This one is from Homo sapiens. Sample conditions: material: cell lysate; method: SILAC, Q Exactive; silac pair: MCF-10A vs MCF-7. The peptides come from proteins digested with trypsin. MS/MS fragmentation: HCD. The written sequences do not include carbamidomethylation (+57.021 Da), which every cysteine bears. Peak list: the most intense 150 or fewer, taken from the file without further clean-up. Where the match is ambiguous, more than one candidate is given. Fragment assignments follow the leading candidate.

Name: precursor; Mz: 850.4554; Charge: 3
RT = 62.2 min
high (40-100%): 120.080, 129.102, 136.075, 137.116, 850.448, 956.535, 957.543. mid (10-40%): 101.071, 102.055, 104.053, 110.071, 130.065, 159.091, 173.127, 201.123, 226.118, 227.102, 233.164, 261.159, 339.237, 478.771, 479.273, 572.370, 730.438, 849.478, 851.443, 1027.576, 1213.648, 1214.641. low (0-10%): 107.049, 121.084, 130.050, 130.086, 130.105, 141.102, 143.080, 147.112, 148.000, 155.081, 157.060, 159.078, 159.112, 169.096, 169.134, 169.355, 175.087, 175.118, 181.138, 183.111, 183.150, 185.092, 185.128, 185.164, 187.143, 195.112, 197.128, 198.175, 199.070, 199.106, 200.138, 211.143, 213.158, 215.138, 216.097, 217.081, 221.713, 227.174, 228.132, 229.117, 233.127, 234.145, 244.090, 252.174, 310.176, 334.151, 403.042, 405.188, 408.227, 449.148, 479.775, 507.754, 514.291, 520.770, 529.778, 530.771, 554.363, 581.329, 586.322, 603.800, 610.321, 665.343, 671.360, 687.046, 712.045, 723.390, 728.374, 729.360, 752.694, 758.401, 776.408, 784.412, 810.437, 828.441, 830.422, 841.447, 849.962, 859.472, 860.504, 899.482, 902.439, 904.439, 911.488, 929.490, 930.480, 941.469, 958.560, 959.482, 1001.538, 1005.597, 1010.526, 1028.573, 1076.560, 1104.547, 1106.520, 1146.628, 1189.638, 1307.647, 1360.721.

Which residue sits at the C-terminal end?
Lysine, symbol K.

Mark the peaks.
y1 +K (147.112); y2 +S (234.145); y5 +PLK (572.370); y7 +SA (730.438); y8 +E (859.472); y9 +P (956.535); y9 2+ (478.771); y10 +A (1027.576); y10 2+ (514.291); y11 +W (1213.648); y12 +F (1360.721); b2 +ES (217.081); b7 (830.422); b8 +V (929.490); b9 +F (1076.560); b10 +I (1189.638); y1-H2O (129.102); y1-NH3 (130.086); y5-H2O (554.363); b2-H2O (199.070); b4-H2O 2+ (228.132); b8-H2O (911.488); b9-H2O 2+ (529.778); b10-H2O 2+ (586.322); a1 (102.055); internal PLK (339.237); internal FWA (405.188); internal FIF (408.227); F immonium (120.080); W immonium (159.091); F immonium M+1 (121.084); y9 2+ M+1 (479.273); y9 2+ M+2 (479.775); y9 M+1 (957.543); y10 M+1 (1028.573); y11 M+1 (1214.641)

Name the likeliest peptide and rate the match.
ESKKEDLVFIFWAPESAPLKSK
Reliability: 99%

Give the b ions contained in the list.
b2, b7, b8, b9 and b10.

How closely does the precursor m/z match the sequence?
Error in ppm: -5.2 (calculated m/z 850.4599).

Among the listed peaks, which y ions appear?
y1, y2, y5, y7, y8, y9, y10, y11 and y12.

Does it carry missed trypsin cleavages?
The number of missed sites is 3: after K3, K4 and K20.